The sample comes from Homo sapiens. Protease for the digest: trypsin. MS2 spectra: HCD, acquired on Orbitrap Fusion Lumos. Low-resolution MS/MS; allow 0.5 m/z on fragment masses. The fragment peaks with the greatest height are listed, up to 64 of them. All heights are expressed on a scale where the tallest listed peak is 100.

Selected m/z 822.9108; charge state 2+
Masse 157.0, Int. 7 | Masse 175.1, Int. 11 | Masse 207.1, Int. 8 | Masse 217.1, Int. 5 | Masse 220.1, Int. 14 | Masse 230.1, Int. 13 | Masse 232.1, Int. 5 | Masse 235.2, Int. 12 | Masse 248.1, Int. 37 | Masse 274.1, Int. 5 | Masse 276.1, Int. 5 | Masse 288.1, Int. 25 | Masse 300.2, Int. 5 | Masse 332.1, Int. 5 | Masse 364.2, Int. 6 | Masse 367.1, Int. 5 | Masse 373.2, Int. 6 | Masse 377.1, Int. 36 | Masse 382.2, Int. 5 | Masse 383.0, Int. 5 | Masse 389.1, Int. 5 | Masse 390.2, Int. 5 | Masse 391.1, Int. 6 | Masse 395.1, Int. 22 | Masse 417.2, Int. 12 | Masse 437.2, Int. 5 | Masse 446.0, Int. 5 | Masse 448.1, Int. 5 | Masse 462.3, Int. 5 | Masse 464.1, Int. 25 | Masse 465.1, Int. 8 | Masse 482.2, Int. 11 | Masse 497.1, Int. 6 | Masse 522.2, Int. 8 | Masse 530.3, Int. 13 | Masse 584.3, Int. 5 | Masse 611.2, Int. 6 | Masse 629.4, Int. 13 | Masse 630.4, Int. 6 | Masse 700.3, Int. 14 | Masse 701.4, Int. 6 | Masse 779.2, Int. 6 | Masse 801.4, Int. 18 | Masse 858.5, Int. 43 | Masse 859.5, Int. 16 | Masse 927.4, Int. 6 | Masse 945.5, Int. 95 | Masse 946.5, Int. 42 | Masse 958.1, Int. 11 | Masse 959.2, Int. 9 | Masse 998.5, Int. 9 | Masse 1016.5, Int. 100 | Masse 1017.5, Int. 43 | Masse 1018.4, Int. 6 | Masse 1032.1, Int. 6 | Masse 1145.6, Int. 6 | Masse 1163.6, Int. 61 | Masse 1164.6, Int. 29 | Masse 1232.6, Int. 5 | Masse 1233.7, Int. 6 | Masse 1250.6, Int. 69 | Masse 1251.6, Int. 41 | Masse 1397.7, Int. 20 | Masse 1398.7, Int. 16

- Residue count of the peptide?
  It has 15 residues.

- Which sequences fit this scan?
  C[Carbamidomethyl]SFSFASGTAVLELR
Estimated confidence: 99%
Not ruled out: nothing close

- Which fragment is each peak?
  - 157.0: y1-H2O
- 175.1: y1
- 220.1: a2
- 230.1: b2-H2O
- 248.1: b2
- 288.1: y2
- 367.1: a3
- 377.1: b3-H2O
- 395.1: b3
- 417.2: y3
- 464.1: b4-H2O
- 482.2: b4
- 530.3: y4
- 611.2: b5-H2O
- 629.4: y5
- 630.4: y5 isotope
- 700.3: b6 or y6
- 801.4: y7
- 858.5: y8
- 859.5: y8 isotope
- 945.5: y9
- 946.5: y9 isotope
- 998.5: b10-H2O or y10-H2O
- 1016.5: y10
- 1017.5: y10 isotope
- 1145.6: y11-H2O
- 1163.6: y11
- 1164.6: y11 isotope
- 1232.6: y12-H2O
- 1233.7: y12-NH3
- 1250.6: y12
- 1251.6: y12 isotope
- 1397.7: y13
- 1398.7: y13 isotope

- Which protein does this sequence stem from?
  Titin (TTN, Q8WZ42), residues 9319 to 9333.